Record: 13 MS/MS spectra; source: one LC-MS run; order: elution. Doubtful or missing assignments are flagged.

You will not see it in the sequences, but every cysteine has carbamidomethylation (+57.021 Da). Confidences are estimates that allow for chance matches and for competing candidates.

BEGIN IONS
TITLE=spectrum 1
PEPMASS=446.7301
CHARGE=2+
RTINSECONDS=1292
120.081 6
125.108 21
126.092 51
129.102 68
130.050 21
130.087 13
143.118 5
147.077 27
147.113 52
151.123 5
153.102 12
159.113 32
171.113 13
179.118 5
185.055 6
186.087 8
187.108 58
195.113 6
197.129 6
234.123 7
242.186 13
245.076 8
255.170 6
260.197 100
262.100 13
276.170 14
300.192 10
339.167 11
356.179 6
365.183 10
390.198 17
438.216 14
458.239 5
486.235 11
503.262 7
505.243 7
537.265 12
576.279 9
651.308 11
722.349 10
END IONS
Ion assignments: [(147.077, "y1"), (130.050, "y1-NH3"), (390.198, "y3"), (438.216, "precursor-NH3(2+)"), (171.113, "b1"), (262.100, "y2"), (537.265, "y4"), (339.167, "b3-NH3"), (651.308, "y5"), (486.235, "b4-NH3"), (722.349, "y6"), (365.183, "b6-NH3(2+)"), (245.076, "y2-NH3"), (503.262, "b4"), (505.243, "internal NFKD"), (120.081, "imm. F"), (143.118, "a1")]
First choice: [+42.0106]-KANFKDQ
Conf.: fairly high
Competing matches: none close
Modified residues: acetylation on the N-terminus | Mass error: +0.7 ppm | Intensity explained: 28% | Bonds covered: 6 of 6 | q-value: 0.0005 | Protein's organism: Homo sapiens | Neutral mass: 891.446 Da

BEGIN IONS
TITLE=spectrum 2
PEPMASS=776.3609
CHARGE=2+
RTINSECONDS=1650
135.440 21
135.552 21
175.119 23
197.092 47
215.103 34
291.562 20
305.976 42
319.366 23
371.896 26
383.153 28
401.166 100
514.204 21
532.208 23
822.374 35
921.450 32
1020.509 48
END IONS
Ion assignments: [(401.166, "b4"), (1020.509, "y9"), (197.092, "b2-H2O"), (822.374, "y7"), (215.103, "b2"), (921.450, "y8"), (383.153, "b4-H2O"), (532.208, "b5"), (514.204, "b5-H2O")]
First choice: [+42.0106]-ATEGMVVADKNCSK
Conf.: low
Competing matches: none close
Neutral mass: 1550.707 Da

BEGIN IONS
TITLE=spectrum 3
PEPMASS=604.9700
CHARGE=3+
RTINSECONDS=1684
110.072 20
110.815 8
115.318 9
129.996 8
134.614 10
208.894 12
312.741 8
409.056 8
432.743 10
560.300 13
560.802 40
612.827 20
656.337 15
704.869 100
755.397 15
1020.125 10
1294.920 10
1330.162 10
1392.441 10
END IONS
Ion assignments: [(704.869, "y15(2+)"), (612.827, "y13(2+)"), (755.397, "y16(2+)"), (656.337, "y14(2+)")]
First choice: GSGTTPSPVSGDRVGGAPGR picked at isotope +1
Conf.: low
Competing matches: none close
Neutral mass: 1811.888 Da (M+1 peak)

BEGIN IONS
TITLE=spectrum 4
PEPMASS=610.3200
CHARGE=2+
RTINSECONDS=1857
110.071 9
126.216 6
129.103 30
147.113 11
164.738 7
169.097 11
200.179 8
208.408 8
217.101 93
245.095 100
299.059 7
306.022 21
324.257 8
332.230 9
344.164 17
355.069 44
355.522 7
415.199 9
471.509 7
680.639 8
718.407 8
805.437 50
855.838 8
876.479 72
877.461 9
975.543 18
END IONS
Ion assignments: [(245.095, "b2"), (217.101, "a2"), (876.479, "y9"), (805.437, "y8"), (129.103, "y1-H2O"), (975.543, "y10"), (344.164, "b3"), (147.113, "y1"), (332.230, "y3"), (415.199, "b4"), (718.407, "y7")]
First choice: [+42.0106]-AMVASGSELGKK
Conf.: medium
Competing matches: none close
Neutral mass: 1218.625 Da

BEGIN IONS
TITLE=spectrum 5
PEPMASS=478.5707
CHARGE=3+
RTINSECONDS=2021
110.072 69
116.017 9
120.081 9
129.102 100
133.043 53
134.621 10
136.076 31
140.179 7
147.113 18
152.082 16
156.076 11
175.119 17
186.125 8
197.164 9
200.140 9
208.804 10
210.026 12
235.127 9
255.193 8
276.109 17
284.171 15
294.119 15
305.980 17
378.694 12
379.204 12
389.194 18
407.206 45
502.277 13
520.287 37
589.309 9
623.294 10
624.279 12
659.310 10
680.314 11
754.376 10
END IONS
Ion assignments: [(129.102, "y1-H2O"), (110.072, "imm. H"), (133.043, "imm. C(cam)"), (407.206, "b3"), (520.287, "b4"), (389.194, "b3-H2O"), (147.113, "y1"), (276.109, "b2-H2O"), (152.082, "a1"), (294.119, "b2"), (284.171, "y2"), (502.277, "b4-H2O"), (624.279, "y5-NH3"), (379.204, "a3"), (680.314, "b5"), (754.376, "y6"), (623.294, "y5-H2O")]
First choice: [+42.0106]-HNIICLQNDHK
Conf.: fairly high
Competing matches: none close
Modified residues: acetylation on the N-terminus | Mass error: +1.5 ppm | Intensity explained: 69% | Bonds covered: 6 of 10 | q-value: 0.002 | Protein's organism: Homo sapiens | Neutral mass: 1432.690 Da

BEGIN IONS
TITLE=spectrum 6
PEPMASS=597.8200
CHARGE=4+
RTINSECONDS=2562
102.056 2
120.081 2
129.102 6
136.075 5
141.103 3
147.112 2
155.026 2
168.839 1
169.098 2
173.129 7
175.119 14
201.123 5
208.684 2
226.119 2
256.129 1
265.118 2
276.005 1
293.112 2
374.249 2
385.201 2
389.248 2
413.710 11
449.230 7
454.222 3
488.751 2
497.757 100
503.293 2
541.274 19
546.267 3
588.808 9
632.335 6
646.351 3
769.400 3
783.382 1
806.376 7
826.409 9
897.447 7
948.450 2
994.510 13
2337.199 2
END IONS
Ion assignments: [(497.757, "y7(2+)"), (175.119, "y1"), (994.510, "y7"), (897.447, "y6"), (449.230, "y6(2+)"), (546.267, "y8-H2O(2+)"), (102.056, "imm. E")]
First choice: RGDIIEVLERPDPHWWRGR picked at isotope +1
Conf.: low
Competing matches: none close
Neutral mass: 2387.251 Da (M+1 peak)

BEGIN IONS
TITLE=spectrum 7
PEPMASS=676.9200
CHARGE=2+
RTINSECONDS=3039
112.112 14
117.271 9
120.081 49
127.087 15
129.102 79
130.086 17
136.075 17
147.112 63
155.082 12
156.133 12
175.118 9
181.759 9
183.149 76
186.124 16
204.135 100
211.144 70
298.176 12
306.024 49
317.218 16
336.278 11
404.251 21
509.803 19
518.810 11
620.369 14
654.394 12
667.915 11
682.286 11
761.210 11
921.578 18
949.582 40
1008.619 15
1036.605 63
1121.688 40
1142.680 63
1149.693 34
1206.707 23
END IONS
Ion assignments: [(204.135, "y2"), (129.102, "y1-H2O"), (183.149, "a2"), (211.144, "b2"), (147.112, "y1"), (1142.680, "y11"), (1036.605, "b10"), (949.582, "b9"), (1149.693, "b11"), (1206.707, "b12"), (404.251, "y4"), (509.803, "b10-H2O(2+)"), (130.086, "y1-NH3"), (186.124, "y2-H2O"), (317.218, "y3"), (1008.619, "a10"), (112.112, "a1"), (654.394, "b6"), (298.176, "b3"), (518.810, "b10(2+)"), (667.915, "precursor-H2O(2+)")]
First choice: [+26.0157]-IASLSRPVVSLGK
Conf.: very low
Competing matches: none close
Neutral mass: 1351.825 Da

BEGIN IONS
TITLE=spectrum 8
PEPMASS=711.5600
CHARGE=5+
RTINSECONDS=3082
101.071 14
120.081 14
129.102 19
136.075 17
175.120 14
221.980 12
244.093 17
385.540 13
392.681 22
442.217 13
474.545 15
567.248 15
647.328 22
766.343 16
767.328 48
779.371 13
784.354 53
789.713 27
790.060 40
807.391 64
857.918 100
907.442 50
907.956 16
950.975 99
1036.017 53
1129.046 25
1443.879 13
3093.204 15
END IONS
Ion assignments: [(857.918, "y15(2+)"), (950.975, "y17(2+)"), (807.391, "y14(2+)"), (784.354, "b7"), (1036.017, "y19(2+)"), (907.442, "y16(2+)"), (767.328, "b7-NH3"), (1129.046, "y21(2+)"), (244.093, "internal DQ"), (766.343, "b7-H2O"), (567.248, "b5-H2O"), (175.120, "y1"), (101.071, "a1")]
First choice: QQNVDQAVATLQGEGLSVTGTVCHVGKAEDRER picked at isotope +1
Conf.: fairly high
Competing matches: none close
Modified residues: only the fixed ones | Intensity explained: 68% | Bonds covered: 8 of 32 | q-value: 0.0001 | Neutral mass: 3552.764 Da (M+1 peak)

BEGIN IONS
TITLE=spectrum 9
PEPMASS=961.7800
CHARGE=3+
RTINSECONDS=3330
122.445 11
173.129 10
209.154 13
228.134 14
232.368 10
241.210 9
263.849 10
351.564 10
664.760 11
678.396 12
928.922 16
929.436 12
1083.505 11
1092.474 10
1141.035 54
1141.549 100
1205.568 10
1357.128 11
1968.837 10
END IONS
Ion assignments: none made
First choice: no reliable match
Neutral mass: 2882.318 Da

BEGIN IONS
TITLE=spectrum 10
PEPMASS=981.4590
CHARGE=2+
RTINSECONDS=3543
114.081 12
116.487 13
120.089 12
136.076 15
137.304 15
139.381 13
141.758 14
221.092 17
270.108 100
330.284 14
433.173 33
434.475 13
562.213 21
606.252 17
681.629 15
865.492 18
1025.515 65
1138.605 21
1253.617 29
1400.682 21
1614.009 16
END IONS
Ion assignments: [(270.108, "b3"), (1025.515, "y8"), (433.173, "b4"), (1253.617, "y10"), (1400.682, "y11"), (1138.605, "y9"), (562.213, "b5"), (865.492, "y7"), (221.092, "internal GY"), (136.076, "imm. Y")]
First choice: [+26.0157]-DAGYEFDICFTSVQKR
Conf.: low
Competing matches: none close
Neutral mass: 1960.903 Da

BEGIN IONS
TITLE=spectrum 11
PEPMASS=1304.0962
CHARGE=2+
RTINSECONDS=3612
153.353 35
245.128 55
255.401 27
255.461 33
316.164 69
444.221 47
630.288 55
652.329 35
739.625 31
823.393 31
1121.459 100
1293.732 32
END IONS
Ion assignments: [(1121.459, "y9"), (316.164, "b3"), (630.288, "b7"), (245.128, "b2"), (444.221, "b5")]
First choice: [+26.0157]-AFAAGADIKEMQNLSFQDCYSSK
Conf.: low
Competing matches: none close
Neutral mass: 2606.178 Da

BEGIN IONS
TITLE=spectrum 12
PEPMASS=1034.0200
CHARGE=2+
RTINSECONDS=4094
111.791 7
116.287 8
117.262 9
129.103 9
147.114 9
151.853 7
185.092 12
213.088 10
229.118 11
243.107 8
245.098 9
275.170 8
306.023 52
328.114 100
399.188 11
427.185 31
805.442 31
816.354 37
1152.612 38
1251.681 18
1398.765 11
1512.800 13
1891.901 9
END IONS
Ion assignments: [(328.114, "b3"), (1152.612, "y10"), (816.354, "b7"), (427.185, "b4"), (805.442, "y7"), (1251.681, "y11"), (1512.800, "y13"), (185.092, "a2"), (399.188, "a4"), (1398.765, "y12"), (213.088, "b2"), (147.114, "y1"), (129.103, "y1-H2O"), (243.107, "internal QN"), (275.170, "y2")]
First choice: [+26.0157]-DADVQNFVSFISKDSIQK
Conf.: fairly high
Competing matches: none close
Modified residues: an acetaldehyde adduct on the N-terminus | Mass error: -3.2 ppm | Intensity explained: 76% | Bonds covered: 10 of 17 | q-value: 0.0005 | Protein's organism: Homo sapiens | Neutral mass: 2066.025 Da

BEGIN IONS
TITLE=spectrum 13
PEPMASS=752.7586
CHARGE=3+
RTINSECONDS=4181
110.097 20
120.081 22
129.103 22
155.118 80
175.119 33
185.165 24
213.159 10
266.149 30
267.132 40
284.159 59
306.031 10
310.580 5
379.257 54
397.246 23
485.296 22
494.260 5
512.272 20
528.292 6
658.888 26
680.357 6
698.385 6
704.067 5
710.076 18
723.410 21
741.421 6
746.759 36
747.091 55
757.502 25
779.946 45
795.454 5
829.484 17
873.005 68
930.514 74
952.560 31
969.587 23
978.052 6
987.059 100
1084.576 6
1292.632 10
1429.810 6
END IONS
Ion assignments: [(987.059, "y17(2+)"), (930.514, "y16(2+)"), (873.005, "y15(2+)"), (284.159, "b2"), (747.091, "precursor-NH3(3+)"), (379.257, "y6(2+)"), (779.946, "y13(2+)"), (267.132, "b2-NH3"), (746.759, "precursor-H2O(3+)"), (175.119, "y1"), (952.560, "y8-NH3"), (266.149, "b2-H2O"), (658.888, "y11(2+)"), (757.502, "y6"), (185.165, "internal VI-CO"), (969.587, "y8"), (397.246, "b3"), (485.296, "y8(2+)"), (120.081, "imm. F"), (723.410, "y12(2+)"), (512.272, "b4"), (829.484, "y14(2+)"), (213.159, "internal VI"), (680.357, "b6-H2O"), (978.052, "y17-H2O(2+)"), (494.260, "b4-H2O")]
First choice: [+26.0157]-EKLDSVIEFSIPDSLLIRR
Conf.: fairly high
Competing matches: none close
Modified residues: an acetaldehyde adduct on the N-terminus | Mass error: +0.6 ppm | Intensity explained: 81% | Bonds covered: 10 of 18 | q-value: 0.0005 | Protein's organism: Homo sapiens | Neutral mass: 2255.254 Da

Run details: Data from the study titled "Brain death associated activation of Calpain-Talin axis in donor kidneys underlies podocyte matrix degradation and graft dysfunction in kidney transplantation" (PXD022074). The sample originates from Homo sapiens. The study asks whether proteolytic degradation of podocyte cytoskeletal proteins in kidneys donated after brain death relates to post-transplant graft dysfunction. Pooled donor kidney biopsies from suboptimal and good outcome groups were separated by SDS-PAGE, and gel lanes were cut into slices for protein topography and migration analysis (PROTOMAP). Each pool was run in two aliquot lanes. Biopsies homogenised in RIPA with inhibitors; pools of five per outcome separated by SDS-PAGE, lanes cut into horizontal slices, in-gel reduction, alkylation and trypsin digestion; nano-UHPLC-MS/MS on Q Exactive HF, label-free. The sample: run type: fraction series; material: kidney cortex biopsy, pooled; fraction: gel slice 18. Enzymatic digestion was performed using trypsin. Acquisition was done on Q Exactive HF.